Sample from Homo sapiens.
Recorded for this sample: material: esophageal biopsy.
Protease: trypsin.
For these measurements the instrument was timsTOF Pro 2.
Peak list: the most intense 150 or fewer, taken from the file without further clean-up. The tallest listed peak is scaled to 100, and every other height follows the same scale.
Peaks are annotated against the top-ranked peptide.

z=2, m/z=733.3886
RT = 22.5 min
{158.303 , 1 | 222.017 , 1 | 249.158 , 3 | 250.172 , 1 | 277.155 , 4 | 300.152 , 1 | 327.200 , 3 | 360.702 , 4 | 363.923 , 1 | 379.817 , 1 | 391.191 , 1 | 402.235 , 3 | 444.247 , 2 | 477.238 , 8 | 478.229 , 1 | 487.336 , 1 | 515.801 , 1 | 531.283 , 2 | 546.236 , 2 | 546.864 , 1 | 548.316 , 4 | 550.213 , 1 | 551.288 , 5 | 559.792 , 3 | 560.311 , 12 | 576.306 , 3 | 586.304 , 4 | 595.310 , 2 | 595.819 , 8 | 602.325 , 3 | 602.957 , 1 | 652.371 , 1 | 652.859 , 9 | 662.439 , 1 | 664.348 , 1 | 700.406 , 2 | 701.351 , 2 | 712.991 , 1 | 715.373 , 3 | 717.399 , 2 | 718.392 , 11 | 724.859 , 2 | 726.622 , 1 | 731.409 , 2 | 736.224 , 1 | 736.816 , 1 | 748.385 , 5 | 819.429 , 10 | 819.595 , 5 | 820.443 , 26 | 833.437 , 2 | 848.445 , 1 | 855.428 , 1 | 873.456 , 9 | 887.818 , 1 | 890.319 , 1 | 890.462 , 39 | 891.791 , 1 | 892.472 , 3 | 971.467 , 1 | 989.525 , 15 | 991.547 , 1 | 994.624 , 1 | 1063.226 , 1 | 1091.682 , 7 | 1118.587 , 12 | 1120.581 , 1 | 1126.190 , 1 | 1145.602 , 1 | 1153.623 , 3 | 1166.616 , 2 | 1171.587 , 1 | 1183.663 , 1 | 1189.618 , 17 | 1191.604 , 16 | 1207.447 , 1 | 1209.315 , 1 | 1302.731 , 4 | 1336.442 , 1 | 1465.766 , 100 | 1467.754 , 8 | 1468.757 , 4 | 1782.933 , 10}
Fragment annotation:
| m/z | ion |
|---|---|
| 249.158 | a2 |
| 277.155 | b2 |
| 477.238 | b4 |
| 551.288 | y10-17(2+) |
| 559.792 | y10(2+) |
| 576.306 | b5 |
| 586.304 | y11-18(2+) |
| 595.310 | y11(2+) |
| 701.351 | y6-17 |
| 718.392 | y6 |
| 724.859 | prec-17(2+) |
| 748.385 | b7 |
| 819.429 | y7 |
| 873.456 | y8-17 |
| 890.462 | y8 |
| 989.525 | y9 |
| 1118.587 | y10 |
| 1171.587 | y11-18 |
| 1189.618 | y11 |
| 1465.766 | prec |
Proposed sequence: YLAEVATGDDKKR
Probability correct: 99%
PTMs: none
Formula: C63H104N18O22
Calculated monoisotopic mass: 1464.7573 Da
From protein: 14-3-3 protein sigma (SFN, P31947)
Position in protein: 130-142
Precursor neutral mass: 1464.763 Da